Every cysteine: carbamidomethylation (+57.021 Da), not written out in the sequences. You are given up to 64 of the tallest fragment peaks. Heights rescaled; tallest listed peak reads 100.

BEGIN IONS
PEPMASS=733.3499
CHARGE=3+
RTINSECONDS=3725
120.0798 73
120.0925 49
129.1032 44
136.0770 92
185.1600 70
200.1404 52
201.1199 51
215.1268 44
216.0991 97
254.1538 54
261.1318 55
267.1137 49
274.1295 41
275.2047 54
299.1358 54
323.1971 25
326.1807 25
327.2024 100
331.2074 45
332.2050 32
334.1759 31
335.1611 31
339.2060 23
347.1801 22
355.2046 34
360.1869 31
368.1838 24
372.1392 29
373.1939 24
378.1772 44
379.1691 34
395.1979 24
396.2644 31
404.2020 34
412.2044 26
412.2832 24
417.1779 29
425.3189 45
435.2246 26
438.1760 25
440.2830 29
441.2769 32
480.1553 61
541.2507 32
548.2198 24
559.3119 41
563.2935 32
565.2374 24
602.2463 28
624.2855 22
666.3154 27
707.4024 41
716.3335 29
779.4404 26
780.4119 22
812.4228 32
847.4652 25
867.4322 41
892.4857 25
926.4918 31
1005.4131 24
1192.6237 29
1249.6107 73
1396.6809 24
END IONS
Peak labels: 275.2047 y2, 707.4024 y6, 867.4322 y7, 1249.6107 y11, 1396.6809 y12, 216.0991 b2, 120.0798 imm(F), 136.0770 imm(Y)
Assignment: SQYYIM[Oxidation]FGPDICGFDIKK (confidence 0.90)
Modified residues: oxidation on M6 | Formula: C101H148N22O29S2 | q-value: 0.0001

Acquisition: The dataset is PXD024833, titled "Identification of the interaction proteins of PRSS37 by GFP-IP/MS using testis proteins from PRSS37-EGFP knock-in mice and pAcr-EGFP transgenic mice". In terms of species, the sample is from Mus musculus. Peptides were produced with trypsin as the protease. The measurements were made on TripleTOF 5600.